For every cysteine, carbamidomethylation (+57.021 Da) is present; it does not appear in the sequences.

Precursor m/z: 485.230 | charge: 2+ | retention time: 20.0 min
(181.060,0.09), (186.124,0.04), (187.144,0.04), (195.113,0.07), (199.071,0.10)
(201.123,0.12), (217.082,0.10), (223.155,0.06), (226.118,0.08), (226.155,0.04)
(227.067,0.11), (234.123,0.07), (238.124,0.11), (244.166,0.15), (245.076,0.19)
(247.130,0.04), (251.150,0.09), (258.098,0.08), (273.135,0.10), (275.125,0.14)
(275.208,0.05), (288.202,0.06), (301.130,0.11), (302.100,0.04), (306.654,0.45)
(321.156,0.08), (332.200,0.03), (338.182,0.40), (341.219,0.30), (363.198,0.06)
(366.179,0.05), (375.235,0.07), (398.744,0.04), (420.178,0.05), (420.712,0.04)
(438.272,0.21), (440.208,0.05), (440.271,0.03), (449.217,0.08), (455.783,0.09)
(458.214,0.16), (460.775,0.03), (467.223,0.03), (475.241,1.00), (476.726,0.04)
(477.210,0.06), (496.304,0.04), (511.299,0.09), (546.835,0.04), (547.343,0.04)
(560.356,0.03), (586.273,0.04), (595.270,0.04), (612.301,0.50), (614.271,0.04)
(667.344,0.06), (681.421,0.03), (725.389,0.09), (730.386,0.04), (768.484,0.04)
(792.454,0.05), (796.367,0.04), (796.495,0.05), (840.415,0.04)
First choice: EDIHHYR, high
Modified residues: none; Chemical formula: C42H60N14O13; Monoisotopic mass: 968.4464 Da; Cleavages seen: 5 of 6; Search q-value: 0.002; Peptide ends: one end was not made by the enzyme; Order taken from the database: Y6-R7
Marked peaks: a2 217.082, internal IH-CO 223.155, b2-H2O 227.067, b2 245.076, internal HH-CO 247.130, internal IH 251.150, internal HY-CO 273.135, internal HH 275.125, internal HY 301.130, y4^2 306.654, y2-NH3 321.156, y2 338.182, y5^2 363.198, internal DIH 366.179, y6^2 420.712, y3-NH3 458.214, y3 475.241, p-NH3^2 476.726, b4-H2O 477.210, y4-NH3 595.270, y4 612.301, b5-H2O 614.271, y5 725.389, y6 840.415

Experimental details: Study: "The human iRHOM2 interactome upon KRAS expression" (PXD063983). The sample comes from Homo sapiens. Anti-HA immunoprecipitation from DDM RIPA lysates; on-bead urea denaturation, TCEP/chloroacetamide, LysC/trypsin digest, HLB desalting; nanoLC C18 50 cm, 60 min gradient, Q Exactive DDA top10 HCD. Sample details: material: cells (anti-HA immunoprecipitate); genotype: HA-iRhom2 wild type; treatment: KRAS G12V expression; medium: DMEM high glucose with 10% FBS; extract: anti-HA pull-down, on-bead tryptic digest. Enzyme: trypsin. Instrument: Q Exactive, HCD.